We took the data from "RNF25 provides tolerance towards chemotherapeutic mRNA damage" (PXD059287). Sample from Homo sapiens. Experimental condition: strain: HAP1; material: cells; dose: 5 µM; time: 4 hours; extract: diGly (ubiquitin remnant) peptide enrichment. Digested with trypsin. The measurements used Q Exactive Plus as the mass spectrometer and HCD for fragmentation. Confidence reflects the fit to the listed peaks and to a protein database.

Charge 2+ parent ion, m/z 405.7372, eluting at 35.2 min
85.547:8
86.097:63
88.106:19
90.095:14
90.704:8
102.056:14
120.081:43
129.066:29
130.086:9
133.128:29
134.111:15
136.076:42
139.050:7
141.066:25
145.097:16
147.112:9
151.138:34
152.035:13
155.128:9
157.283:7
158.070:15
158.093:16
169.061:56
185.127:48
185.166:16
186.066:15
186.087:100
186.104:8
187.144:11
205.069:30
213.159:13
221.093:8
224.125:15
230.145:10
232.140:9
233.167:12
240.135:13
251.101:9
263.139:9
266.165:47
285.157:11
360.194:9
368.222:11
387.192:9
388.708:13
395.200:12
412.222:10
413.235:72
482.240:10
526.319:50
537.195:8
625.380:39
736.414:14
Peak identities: b2 186.087, y3 413.235, L/I immonium 86.097, b2-NH3 169.061, y4 526.319, y2 266.165, F immonium 120.081, y5 625.380, y1 151.138, y1-H2O 133.128, a2 158.093, int(VL-CO) 185.166, y1-NH3 134.111, y6-NH3 736.414, int(VL) 213.159, y6-H2O^2+ 368.222, b3 285.157
Best hit: GQVLFDK(+4.03) [99%]
Chemical formula: C37H55[2H]4N9O11
Error: +1.6 ppm
Measured neutral mass: 809.460 Da